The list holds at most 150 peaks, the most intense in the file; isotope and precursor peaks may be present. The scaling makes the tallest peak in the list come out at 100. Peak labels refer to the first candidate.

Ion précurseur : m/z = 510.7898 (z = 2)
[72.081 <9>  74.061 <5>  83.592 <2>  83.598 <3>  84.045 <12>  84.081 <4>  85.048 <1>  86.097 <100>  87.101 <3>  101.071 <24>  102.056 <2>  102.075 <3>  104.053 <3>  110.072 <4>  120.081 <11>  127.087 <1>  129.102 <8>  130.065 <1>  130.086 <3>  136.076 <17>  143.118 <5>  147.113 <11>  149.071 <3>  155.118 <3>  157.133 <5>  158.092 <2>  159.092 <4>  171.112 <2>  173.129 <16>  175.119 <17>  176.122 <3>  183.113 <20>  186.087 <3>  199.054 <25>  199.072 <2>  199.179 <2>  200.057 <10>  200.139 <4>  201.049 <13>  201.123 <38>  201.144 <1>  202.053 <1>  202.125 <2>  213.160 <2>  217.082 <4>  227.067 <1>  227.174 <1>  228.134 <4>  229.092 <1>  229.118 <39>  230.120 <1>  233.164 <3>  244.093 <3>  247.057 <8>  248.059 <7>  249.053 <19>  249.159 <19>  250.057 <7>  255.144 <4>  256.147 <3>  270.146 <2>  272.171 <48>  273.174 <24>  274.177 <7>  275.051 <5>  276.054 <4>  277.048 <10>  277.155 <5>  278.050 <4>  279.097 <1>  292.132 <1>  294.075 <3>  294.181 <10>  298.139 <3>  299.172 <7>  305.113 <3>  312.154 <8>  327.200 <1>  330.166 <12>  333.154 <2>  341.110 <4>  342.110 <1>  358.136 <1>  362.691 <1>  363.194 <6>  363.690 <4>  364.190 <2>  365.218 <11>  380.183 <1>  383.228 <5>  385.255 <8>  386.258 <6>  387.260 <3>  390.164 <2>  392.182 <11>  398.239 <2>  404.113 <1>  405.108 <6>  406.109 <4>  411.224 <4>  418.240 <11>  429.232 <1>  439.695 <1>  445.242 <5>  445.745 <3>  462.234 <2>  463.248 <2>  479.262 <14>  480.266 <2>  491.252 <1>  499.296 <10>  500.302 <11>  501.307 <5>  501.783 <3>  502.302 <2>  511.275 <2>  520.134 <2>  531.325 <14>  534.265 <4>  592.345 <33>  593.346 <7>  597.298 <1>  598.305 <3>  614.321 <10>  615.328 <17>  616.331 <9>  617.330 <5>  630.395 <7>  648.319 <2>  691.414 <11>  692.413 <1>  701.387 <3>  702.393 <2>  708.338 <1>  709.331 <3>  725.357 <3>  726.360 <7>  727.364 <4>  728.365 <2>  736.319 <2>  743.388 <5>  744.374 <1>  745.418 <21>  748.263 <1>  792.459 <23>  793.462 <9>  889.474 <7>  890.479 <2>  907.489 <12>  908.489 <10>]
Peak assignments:
147.113  y1
294.181  y2
365.218  y3
479.262  y4
592.345  y5
691.414  y6
792.459  y7
907.489  y8
229.118  b2
330.166  b3
429.232  b4
129.102  y1-H2O
130.086  y1-NH3
277.155  y2-NH3
462.234  y4-NH3
889.474  y8-H2O
445.242  y8-H2O++
312.154  b3-H2O
411.224  b4-H2O
201.123  a2
501.783  p-H2O++
158.092  internal-NA-CO
186.087  internal-NA
199.072  internal-DT-H2O
200.139  internal-IN-CO
213.160  internal-VI
217.082  internal-DT
228.134  internal-IN
299.172  internal-INA
327.200  internal-VIN
333.154  internal-NAF
398.239  internal-VINA
72.081  imm(V)
74.061  imm(T)
84.081  imm(K-NH3)
86.097  imm(L/I)
120.081  imm(F)
87.101  imm(L/I) isotope
201.144  internal-IN-CO isotope
202.125  a2 isotope
230.120  b2 isotope
445.745  y8-H2O++ isotope
480.266  y4 isotope
593.346  y5 isotope
692.413  y6 isotope
793.462  y7 isotope
890.479  y8-H2O isotope
Best candidate: LDTVINAFK - almost certain
Calculated mass: 1019.5651 Da
Precursor error: -0.1 ppm
Matched intensity: 41%
Bonds covered: 8 of 8
Taxon: Psylliodes chrysocephalus
Residues whose order the peaks leave open: none
Likely interfering peptide: LYDVLGVSR [z=2] - y1 175.119, b3 392.182, y4 418.240, b4 491.252, y5 531.325, y6 630.395, y7 745.418, y8 908.489

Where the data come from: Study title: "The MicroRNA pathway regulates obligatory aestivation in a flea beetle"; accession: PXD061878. Sample organism: Psylliodes chrysocephalus. Conditions of this sample: material: whole body, adult females (pool of 4). The protease used was trypsin. Precursors were fragmented using HCD; instrument: Q Exactive.